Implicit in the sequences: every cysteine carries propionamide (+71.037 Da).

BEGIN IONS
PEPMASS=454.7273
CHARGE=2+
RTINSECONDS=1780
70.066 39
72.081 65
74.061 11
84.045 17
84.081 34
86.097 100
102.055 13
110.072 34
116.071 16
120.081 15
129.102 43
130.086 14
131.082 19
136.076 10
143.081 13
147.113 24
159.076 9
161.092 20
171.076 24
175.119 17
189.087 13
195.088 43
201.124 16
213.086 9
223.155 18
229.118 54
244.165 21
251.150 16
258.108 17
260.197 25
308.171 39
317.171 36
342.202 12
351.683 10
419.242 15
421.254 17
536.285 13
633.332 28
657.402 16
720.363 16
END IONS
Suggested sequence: STSPDVFR
Estimated confidence: 0.99
Modifications: none
Formula: C39H61N11O14
Theoretical neutral mass: 907.4399 Da
Precursor mass error: +0.1 ppm
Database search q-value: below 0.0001
Protein: Cysteine--tRNA ligase, mitochondrial (CARS2, Q2KIF8)
Residues: 326-333
Species: Bos taurus
Residues the ladder does not order: S1-T2, V6-F7
Peak identities:
| m/z | ion |
|---|---|
| 175.119 | y1 |
| 421.254 | y3 |
| 536.285 | y4 |
| 633.332 | y5 |
| 317.171 | y5(2+) |
| 720.363 | y6 |
| 189.087 | b2 |
| 308.171 | y5-H2O(2+) |
| 351.683 | y6-H2O(2+) |
| 171.076 | b2-H2O |
| 258.108 | b3-H2O |
| 161.092 | a2 |
| 70.066 | imm P |
| 72.081 | imm V |
| 74.061 | imm T |
| 120.081 | imm F |

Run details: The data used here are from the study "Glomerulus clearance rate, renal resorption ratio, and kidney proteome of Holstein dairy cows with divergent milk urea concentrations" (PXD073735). Taxonomy: Bos taurus. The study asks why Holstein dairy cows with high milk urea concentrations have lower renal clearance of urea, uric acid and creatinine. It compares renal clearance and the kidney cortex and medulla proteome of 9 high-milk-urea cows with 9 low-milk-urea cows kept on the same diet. Recorded for this sample: strain: German Holstein; material: kidney cortex and medulla; medium: total mixed ration, 15% crude protein. The peptides come from proteins digested with trypsin. Spectrometer: Q Exactive HF.